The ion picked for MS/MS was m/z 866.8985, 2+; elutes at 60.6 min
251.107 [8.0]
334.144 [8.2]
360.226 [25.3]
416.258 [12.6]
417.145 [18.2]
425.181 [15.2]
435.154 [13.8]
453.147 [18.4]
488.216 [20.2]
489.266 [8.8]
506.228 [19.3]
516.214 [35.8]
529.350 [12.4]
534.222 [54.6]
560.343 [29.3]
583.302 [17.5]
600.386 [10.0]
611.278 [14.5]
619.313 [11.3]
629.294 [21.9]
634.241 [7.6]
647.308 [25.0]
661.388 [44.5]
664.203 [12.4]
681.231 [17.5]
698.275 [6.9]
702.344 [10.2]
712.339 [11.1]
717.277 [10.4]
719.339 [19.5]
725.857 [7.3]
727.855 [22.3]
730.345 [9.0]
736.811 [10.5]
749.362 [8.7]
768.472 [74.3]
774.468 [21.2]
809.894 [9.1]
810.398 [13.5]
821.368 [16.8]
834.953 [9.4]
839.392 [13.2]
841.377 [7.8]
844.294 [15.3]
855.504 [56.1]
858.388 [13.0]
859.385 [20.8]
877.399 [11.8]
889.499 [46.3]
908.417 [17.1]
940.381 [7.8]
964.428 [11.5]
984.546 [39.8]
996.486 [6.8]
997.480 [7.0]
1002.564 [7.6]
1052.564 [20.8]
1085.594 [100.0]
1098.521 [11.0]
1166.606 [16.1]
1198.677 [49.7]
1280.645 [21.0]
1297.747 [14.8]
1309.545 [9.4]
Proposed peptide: DYC[Propionamide]NNYDLTSLNVK (99%)
Modified residues: propionamide on C3; Calculated monoisotopic mass: 1731.7774 Da; Precursor mass error: +2.9 ppm; Intensity explained: 29%; Bonds covered: 9 of 13; Observed mass: 1731.782 Da
Annotated peaks: 251.107: a2; 360.226: y3; 453.147: b3; 506.228: int(NYDL); 560.343: y5; 661.388: y6; 664.203: b5-17; 681.231: b5; 719.339: y12-17^2; 727.855: y12^2; 774.468: y7; 844.294: b6; 858.388: precursor-17^2; 889.499: y8; 1052.564: y9; 1166.606: y10; 1280.645: y11
Likely also present: EASM[Oxidation]VITESPAALQLR (2+), giving 435.154: b4; 529.350: y4; 534.222: b5; 600.386: y5; 647.308: b6; 768.472: y7; 855.504: y8; 877.399: b8; 964.428: b9; 984.546: y9; 1085.594: y10; 1198.677: y11; 1297.747: y12

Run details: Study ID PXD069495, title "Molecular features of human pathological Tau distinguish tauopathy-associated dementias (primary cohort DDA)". Species of origin: Homo sapiens. Sample conditions: material: cerebral cortex; clinical group: chronic traumatic encephalopathy; extract: sarkosyl-insoluble fraction. Digest: trypsin. The instrument in this experiment was timsTOF Pro.